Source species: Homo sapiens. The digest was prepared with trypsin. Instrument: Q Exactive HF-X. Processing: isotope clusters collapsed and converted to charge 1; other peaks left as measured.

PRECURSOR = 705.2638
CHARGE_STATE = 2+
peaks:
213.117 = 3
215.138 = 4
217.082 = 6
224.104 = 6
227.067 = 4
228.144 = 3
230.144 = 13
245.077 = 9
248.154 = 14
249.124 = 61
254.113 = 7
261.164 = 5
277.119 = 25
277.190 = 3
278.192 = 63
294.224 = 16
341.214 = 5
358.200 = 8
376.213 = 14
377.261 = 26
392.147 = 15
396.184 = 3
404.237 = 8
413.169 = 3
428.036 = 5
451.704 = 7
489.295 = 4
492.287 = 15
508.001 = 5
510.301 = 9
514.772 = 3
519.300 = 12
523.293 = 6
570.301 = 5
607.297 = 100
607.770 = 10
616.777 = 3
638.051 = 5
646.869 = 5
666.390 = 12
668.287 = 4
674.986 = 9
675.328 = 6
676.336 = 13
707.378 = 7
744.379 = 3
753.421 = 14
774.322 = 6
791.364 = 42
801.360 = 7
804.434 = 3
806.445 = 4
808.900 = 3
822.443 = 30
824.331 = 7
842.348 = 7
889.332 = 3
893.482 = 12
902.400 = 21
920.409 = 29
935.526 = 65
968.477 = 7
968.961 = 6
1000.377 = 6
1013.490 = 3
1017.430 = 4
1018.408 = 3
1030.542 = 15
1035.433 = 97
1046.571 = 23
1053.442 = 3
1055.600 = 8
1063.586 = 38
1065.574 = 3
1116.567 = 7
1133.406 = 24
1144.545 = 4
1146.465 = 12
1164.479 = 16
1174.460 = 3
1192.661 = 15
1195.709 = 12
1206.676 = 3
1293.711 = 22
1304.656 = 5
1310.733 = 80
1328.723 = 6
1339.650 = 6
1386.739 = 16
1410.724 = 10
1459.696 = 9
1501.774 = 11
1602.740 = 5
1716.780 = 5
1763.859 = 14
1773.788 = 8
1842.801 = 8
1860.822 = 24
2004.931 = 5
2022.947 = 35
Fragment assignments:
249.124,a2
261.164,y2-NH3
277.119,b2
278.192,y2
377.261,y3
392.147,b3
396.184,y7-H3PO4²⁺
492.287,y4
676.336,y6-H3PO4
774.322,y6
791.364,y7-H3PO4
889.332,y7
920.409,y8-H3PO4
1000.377,y8-H2O
1035.433,y9-H3PO4
1133.406,y9
1164.479,y10-H3PO4
Putative IDs: {"FEDEDS(ph)DDVPR(+6)": 0.99}
Molecular formula: C48[13C]6H79N14O28P
Calculated monoisotopic mass: 1408.5127 Da
Error: +0.2 ppm
Intensity explained: 32%
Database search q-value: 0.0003
Protein's organism: Homo sapiens
Precursor neutral mass: 1408.513 Da